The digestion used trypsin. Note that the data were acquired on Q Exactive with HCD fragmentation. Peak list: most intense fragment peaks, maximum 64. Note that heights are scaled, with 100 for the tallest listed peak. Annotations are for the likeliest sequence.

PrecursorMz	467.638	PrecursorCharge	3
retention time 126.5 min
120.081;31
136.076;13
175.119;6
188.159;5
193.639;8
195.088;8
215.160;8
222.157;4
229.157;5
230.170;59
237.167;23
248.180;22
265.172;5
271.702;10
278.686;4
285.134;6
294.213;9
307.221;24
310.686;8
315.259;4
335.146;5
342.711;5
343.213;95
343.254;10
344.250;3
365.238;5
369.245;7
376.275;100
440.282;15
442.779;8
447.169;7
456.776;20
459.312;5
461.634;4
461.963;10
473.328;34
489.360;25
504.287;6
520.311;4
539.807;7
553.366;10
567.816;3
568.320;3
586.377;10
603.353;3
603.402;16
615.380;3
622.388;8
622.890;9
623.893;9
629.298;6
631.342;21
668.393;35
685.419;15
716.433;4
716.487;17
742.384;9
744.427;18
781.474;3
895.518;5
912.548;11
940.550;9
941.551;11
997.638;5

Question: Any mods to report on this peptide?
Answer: Yes. Present: a TMT 6/10/11-plex tag on the N-terminus and a TMT 6/10/11-plex tag on K8.

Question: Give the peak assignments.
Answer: 193.639 -> b1^2, 229.157 -> b2^2, 230.170 -> intact tag, 343.213 -> b4^2, 376.275 -> y1, 440.282 -> b2-17, 456.776 -> b6^2, 461.634 -> prec-18^3, 461.963 -> prec-17^3, 489.360 -> y2, 553.366 -> b3-17, 586.377 -> y3-17, 603.402 -> y3, 668.393 -> b4-17, 685.419 -> b4, 716.487 -> y4, 781.474 -> b5-17, 895.518 -> b6-17, 912.548 -> b6

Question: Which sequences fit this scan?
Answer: [TMT6plex]-RALDLNLK[TMT6plex]
Probability: 0.99

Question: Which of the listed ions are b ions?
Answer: b1, b2, b4 and b6.

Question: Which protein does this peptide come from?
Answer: Cytochrome b-c1 complex subunit 7 (UQCRB, P14927), residues 65 to 72.

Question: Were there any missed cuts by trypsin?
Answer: Number missed: 1, directly after R1.

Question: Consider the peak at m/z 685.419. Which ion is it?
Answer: m/z 685.419 is assigned as b4, that is, the first 4 residues (RALD), charge 1+.